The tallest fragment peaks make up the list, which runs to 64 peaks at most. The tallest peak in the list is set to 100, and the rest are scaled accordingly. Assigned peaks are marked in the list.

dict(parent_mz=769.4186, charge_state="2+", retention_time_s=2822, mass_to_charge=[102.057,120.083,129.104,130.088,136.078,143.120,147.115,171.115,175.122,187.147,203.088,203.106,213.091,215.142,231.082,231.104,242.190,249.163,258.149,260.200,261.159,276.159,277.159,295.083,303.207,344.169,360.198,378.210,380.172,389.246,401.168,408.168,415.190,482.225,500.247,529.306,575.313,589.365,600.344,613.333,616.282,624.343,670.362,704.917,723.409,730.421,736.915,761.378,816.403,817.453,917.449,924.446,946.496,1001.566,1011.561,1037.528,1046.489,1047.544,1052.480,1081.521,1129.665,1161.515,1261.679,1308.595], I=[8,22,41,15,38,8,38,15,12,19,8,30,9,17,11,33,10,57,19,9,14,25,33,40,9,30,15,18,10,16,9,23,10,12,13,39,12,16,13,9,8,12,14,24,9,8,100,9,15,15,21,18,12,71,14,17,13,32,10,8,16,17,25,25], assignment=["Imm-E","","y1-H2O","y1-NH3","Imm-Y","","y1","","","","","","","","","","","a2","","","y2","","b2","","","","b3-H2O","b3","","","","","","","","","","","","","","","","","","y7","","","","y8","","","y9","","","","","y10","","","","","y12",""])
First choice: YITLTESGEAIVNK
Confidence: 99%
Runners-up: none
Modified residues: none; Chemical formula: C68H112N16O24; Theoretical neutral mass: 1536.8035 Da; Precursor error: +12.4 ppm; Bonds covered: 8 of 13; Measured neutral mass: 1536.823 Da; Order not shown by the fragments: Y1-I2, G8-V12

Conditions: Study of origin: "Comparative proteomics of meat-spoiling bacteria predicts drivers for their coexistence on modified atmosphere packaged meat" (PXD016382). Recorded for this sample: material: bacterial cells; medium: meat simulation medium; time: exponential growth phase. Proteins were digested with trypsin. Acquisition details: instrument Q Exactive HF-X, fragmentation HCD.